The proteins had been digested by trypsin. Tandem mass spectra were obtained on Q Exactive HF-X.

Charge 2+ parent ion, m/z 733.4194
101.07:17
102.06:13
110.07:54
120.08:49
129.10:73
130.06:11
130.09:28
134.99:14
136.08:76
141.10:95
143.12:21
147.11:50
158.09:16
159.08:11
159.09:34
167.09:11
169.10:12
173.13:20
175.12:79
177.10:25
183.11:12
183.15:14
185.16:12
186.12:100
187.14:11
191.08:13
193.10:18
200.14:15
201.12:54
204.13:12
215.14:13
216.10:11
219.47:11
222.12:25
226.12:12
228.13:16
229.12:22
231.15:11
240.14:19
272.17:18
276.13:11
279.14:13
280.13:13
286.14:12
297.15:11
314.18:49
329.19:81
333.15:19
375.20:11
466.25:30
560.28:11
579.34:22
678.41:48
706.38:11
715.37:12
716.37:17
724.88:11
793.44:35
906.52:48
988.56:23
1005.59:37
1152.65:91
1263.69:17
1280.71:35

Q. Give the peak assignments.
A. 175.12 = y1+ +R, 329.19 = y3+ +PG, 466.25 = y4+ +H, 579.34 = y5+ +L, 678.41 = y6+ +V, 793.44 = y7+ +D, 906.52 = y8+ +I, 1005.59 = y9+ +V, 1152.65 = y10+ +F, 1280.71 = y11+ +Q, 186.12 = b1+ +[Carbamidomethyl]-K, 314.18 = b2+ +Q, 158.09 = y1-NH3+, 988.56 = y9-NH3+, 1263.69 = y11-NH3+, 297.15 = b2-NH3+, 201.12 = int. ID-CO, 229.12 = int. ID, 276.13 = int. QF, 375.20 = int. QFV, 101.07 = Imm-Q, 110.07 = Imm-H, 120.08 = Imm-F

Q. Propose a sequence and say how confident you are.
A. [Carbamidomethyl]-KQFVIDVLHPGR, 0.85

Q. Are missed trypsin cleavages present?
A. 1 missed: after K1.

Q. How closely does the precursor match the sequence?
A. Since the calculated m/z is 733.4173, the error works out to +2.8 ppm.